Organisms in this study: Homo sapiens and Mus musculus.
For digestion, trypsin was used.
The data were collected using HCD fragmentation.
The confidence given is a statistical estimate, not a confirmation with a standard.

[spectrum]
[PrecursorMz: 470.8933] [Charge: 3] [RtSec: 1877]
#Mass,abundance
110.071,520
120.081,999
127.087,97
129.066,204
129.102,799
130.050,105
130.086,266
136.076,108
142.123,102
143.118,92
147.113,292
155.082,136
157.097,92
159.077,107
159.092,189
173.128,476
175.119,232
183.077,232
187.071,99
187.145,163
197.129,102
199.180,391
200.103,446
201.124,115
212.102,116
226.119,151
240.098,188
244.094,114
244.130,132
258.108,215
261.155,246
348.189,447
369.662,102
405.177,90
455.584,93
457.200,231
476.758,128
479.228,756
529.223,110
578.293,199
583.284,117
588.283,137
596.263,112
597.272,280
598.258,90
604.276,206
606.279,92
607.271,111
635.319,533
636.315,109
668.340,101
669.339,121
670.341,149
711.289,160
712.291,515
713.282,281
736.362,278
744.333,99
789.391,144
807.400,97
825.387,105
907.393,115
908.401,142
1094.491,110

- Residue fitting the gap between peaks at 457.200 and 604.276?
  The match is phenylalanine (F): gap 147.076, residue mass 147.068.

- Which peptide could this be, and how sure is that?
  - AQQEFATGVMSNK, 99%

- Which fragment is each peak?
  - y1, 147.113
- y2, 261.155
- y3, 348.189
- y4, 479.228
- y5, 578.293
- y6, 635.319
- y7, 736.362
- y8, 807.400
- y11²⁺, 606.279
- b2, 200.103
- b4, 457.200
- b5, 604.276
- y1-H2O, 129.102
- y1-NH3, 130.086
- y2-NH3, 244.130
- y8-H2O, 789.391
- b2-NH3, 183.077
- int GV, 157.097
- int TG, 159.077
- int QE-H2O, 240.098
- int QE, 258.108
- int QEF, 405.177
- imm F, 120.081

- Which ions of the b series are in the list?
  b2, b4 and b5.